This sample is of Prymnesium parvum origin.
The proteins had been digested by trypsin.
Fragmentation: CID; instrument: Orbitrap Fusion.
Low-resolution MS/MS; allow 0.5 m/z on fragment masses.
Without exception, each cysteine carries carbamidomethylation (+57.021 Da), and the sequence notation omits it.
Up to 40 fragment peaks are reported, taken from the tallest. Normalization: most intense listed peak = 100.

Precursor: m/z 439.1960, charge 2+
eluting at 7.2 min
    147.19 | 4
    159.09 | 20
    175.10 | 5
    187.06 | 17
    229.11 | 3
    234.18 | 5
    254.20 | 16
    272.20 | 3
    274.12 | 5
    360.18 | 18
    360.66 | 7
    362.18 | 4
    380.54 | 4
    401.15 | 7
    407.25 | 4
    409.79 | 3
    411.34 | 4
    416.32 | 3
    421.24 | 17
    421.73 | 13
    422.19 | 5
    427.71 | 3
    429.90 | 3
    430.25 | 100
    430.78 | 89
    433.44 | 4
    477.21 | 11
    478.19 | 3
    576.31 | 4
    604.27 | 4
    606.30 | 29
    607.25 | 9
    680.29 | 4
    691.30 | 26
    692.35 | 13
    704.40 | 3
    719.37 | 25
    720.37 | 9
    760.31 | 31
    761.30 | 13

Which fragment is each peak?
m/z 362.18: y3
m/z 604.27: y5
m/z 691.30: y6
m/z 187.06: b2
m/z 274.12: b3
m/z 760.31: b7
m/z 229.11: y2-H2O
m/z 159.09: a2
m/z 360.18: a4
m/z 430.25: prec-H2O++
m/z 692.35: y6 iso1
m/z 761.30: b7 iso1

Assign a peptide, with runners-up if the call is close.
1. DASNKDEV - 95%

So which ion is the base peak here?
At m/z 430.25: prec-H2O++, corresponding to the whole peptide after loss of water.

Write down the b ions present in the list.
b2, b3 and b7.

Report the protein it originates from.
Thioredoxin domain-containing protein (AB1Y20_015108, A0AB34JWW3), residues 217 to 224.